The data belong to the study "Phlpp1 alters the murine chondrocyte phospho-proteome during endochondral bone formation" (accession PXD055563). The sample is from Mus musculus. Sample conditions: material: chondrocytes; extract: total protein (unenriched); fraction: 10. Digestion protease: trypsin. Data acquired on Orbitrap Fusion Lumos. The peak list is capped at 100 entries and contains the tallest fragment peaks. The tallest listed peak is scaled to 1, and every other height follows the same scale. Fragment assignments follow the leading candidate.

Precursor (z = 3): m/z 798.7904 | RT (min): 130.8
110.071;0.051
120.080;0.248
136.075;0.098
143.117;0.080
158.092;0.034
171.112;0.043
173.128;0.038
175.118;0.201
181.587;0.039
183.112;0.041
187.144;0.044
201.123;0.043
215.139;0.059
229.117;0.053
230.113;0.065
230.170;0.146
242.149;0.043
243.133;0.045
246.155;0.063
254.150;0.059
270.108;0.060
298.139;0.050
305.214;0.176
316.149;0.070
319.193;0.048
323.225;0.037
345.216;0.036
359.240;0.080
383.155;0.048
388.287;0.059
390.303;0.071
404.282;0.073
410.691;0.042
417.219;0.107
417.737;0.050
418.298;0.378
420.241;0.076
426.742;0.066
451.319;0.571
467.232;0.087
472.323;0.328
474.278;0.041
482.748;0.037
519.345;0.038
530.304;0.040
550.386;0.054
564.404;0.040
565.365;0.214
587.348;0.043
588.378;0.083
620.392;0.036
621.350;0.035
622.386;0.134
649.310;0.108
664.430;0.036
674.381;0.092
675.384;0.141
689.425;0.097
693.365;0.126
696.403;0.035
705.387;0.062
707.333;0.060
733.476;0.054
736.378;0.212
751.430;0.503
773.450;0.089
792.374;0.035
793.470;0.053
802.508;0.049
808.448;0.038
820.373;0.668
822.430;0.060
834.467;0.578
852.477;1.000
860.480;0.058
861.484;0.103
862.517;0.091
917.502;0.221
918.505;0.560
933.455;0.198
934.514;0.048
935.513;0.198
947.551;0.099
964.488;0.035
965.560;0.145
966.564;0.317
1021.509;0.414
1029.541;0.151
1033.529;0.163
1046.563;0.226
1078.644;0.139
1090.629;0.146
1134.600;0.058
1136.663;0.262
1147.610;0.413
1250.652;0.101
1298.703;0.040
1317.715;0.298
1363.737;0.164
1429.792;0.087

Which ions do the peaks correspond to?
120.080 (imm F); 158.092 (y1-NH3); 175.118 (y1); 246.155 (y2); 298.139 (internal SDL-H2O); 305.214 (cleaved tag); 316.149 (internal SDL); 359.240 (y3); 390.303 (a1); 418.298 (b1); 472.323 (y4); 565.365 (b2); 587.348 (y5); 621.350 (y12-H2O^2); 622.386 (b3); 674.381 (y6); 751.430 (b4); 773.450 (y7); 834.467 (b5-H2O); 852.477 (b5); 860.480 (y8); 917.502 (y9); 947.551 (b6-H2O); 965.560 (b6); 1078.644 (b7); 1298.703 (y13-H2O); 1429.792 (y14)

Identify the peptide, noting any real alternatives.
(+304.21)-LFGETILGLTQGSVSDLLAR
P(correct): 0.99
Also possible: nothing close

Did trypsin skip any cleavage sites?
None.